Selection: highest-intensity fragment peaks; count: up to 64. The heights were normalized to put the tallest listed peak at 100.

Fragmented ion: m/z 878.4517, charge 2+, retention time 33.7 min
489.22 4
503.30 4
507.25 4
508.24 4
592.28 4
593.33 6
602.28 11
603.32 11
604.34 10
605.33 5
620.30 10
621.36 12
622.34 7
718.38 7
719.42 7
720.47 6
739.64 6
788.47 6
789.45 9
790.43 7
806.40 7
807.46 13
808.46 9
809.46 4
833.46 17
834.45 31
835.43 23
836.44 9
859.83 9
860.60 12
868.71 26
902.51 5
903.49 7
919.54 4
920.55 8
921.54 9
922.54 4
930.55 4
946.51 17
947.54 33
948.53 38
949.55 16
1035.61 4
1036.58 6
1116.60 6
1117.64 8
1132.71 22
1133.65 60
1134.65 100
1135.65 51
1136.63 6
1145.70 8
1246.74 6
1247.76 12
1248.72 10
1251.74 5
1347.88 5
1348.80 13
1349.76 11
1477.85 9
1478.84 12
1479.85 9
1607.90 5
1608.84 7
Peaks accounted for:
833.46,y7
920.55,y8 +S
1035.61,y9 +D
1134.65,y10 +V
1247.76,y11 +L
1036.58,b9
902.51,y8-18
903.49,y8-17
1116.60,y10-18
1117.64,y10-17
1132.71,b10-18
1133.65,b10-17
1135.65,y10 iso1
1248.72,y11 iso1
Proposed peptide: VFDFLVDSINKAMEK
ID confidence: secure, 99%
Molecular formula: C80H126N18O24S; Calculated monoisotopic mass: 1754.8913 Da; Explained intensity: 38%; Protein match: Unconventional myosin-Ie (MYO1E, Q12965); Protein positions: 363-377; Order taken from the database: V1-F4, N10-K15

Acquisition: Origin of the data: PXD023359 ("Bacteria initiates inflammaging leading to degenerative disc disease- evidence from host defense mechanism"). Sample origin: Homo sapiens. Sample details: clinical group: degenerated disc. Enzyme used for proteolysis: trypsin. MS instrument: LTQ Orbitrap Velos | fragmentation: CID. Fragment tolerance: 0.5 m/z.